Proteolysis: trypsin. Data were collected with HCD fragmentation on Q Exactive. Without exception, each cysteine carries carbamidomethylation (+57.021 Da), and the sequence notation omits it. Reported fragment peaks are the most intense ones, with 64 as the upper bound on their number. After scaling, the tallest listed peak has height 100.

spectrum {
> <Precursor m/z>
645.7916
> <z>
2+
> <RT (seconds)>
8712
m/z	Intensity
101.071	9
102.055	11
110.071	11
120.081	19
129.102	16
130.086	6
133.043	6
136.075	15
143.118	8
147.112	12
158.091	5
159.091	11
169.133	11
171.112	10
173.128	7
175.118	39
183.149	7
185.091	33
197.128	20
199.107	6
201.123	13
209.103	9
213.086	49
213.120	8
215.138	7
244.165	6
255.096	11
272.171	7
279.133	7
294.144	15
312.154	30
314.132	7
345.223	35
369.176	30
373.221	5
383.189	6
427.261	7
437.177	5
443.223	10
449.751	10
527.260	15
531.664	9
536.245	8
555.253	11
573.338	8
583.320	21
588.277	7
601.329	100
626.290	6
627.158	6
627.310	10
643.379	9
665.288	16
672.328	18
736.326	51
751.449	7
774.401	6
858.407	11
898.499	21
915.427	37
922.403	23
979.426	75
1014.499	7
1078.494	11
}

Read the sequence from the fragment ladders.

At charge 2+, a precursor m/z of 645.7916 gives a neutral mass of 1289.569 Da.

y ions in order from the C-terminus, measured from water plus a proton (19.018):
y1 175.118: +156.100 = R
y3 437.177: +262.059 = perhaps D + M(+15.99) (order unknown)
y4 536.245: +99.068 = V
y5 665.288: +129.043 = E
y6 736.326: +71.038 = A
y7 922.403: +186.077 = W
y8 979.426: +57.023 = G
y9 1078.494: +99.068 = V
Remaining mass between the last y ion and MH+: 212.08 = perhaps D + P (order unknown)

The b series is read from the N-terminus and starts from a proton (1.007):
b2 213.086: +212.079 = perhaps D + P (order unknown)
b3 312.154: +99.068 = V
b4 369.176: +57.022 = G
b5 555.253: +186.077 = W
b6 626.290: +71.037 = A

Result: {212.079}VGWAEV{262.059}R, incomplete where a mass is shown.

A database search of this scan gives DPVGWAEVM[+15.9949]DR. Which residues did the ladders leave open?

The gap of 212.079 is DP, calculated 212.080.
The gap of 262.059 is M[+15.9949]D, calculated 262.062.
Peptide mass: 1289.571 Da (calculated).

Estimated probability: 0.99
Fragment annotation: 102.055: immonium E | 158.091: y(1)-NH3 | 159.091: immonium W | 169.133: int PV-CO | 175.118: y(1) | 185.091: a(2) | 197.128: int PV | 213.086: b(2) | 294.144: b(3)-H2O | 312.154: b(3) | 369.176: b(4) | 437.177: y(3) | 527.260: a(5) | 536.245: y(4) | 555.253: b(5) | 588.277: y(10)²⁺ | 626.290: b(6) | 665.288: y(5) | 672.328: y(6)-CH4SO | 736.326: y(6) | 858.407: y(7)-CH4SO | 915.427: y(8)-CH4SO | 922.403: y(7) | 979.426: y(8) | 1014.499: y(9)-CH4SO | 1078.494: y(9)